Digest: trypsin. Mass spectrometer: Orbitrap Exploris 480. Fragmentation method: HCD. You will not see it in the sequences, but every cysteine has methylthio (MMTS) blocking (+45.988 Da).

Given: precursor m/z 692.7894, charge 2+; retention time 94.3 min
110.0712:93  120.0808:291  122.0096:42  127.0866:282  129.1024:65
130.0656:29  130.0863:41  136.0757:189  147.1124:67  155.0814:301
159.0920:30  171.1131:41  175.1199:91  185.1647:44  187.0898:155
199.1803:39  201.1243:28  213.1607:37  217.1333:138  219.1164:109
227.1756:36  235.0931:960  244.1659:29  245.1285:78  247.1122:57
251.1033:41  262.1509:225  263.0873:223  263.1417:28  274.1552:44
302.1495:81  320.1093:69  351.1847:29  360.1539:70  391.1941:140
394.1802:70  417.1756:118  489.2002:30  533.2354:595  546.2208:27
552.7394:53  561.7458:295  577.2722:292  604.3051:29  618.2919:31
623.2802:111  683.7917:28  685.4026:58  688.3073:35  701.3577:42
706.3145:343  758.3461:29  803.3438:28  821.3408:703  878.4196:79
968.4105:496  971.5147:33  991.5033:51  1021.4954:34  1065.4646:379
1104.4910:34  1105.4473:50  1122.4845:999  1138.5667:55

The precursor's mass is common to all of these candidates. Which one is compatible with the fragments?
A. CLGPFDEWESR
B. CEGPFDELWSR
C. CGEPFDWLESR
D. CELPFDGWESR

A: CLGPFDEWESR.

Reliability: near certain
Ions assigned: 1122.4845 = y9 | 235.0931 = a2 | 821.3408 = y6 | 533.2354 = y8++ | 968.4105 = y7 | 1065.4646 = y8 | 706.3145 = y5 | 155.0814 = internal-GP | 561.7458 = y9++ | 577.2722 = y4 | 120.0808 = F immonium | 127.0866 = internal-GP-CO | 262.1509 = y2 | 263.0873 = b2 | 391.1941 = y3 | 217.1333 = internal-PF-CO | 417.1756 = internal-GPFD | 175.1199 = y1 | 302.1495 = internal-GPF | 245.1285 = internal-PF | 360.1539 = internal-PFD | 320.1093 = b3 | 552.7394 = y9-H2O++ | 122.0096 = a1 | 171.1131 = internal-LG | 688.3073 = y5-H2O | 618.2919 = y10++ | 489.2002 = internal-PFDE | 159.0920 = W immonium | 546.2208 = b5-H2O